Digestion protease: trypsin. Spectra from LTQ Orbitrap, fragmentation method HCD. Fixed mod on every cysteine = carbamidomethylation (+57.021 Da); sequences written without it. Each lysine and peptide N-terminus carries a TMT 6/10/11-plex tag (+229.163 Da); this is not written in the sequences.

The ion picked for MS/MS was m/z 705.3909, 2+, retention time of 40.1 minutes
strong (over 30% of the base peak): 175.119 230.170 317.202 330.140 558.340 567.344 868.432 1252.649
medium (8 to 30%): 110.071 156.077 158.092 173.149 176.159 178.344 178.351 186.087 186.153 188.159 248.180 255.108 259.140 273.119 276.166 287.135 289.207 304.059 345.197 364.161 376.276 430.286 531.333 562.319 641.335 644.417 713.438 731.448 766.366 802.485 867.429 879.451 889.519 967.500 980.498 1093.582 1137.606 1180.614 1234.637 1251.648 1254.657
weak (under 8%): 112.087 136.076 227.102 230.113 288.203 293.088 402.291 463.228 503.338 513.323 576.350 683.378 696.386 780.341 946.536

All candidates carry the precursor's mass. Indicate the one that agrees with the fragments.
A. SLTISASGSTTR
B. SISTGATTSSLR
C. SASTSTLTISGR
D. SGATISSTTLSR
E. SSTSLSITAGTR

Answer: A, SLTISASGSTTR. Counting the matched b and y ions gives 14 for A, 6 for B, 3 for C, 3 for D and 4 for E.

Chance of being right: 0.99
Ions assigned: imm R-NH3 at 112.087, y1-NH3 at 158.092, y1 at 175.119, tag ion at 230.170, y2-NH3 at 259.140, y2 at 276.166, a1 at 289.207, b1 at 317.202, a2 at 402.291, b2 at 430.286, a3 at 503.338, b3-H2O at 513.323, b3 at 531.333, b4 at 644.417, parent-H2O^2 at 696.386, b5-H2O at 713.438, b5 at 731.448, y8 at 766.366, b6 at 802.485, y9 at 879.451, b7 at 889.519, b8 at 946.536, y10 at 980.498, y11 at 1093.582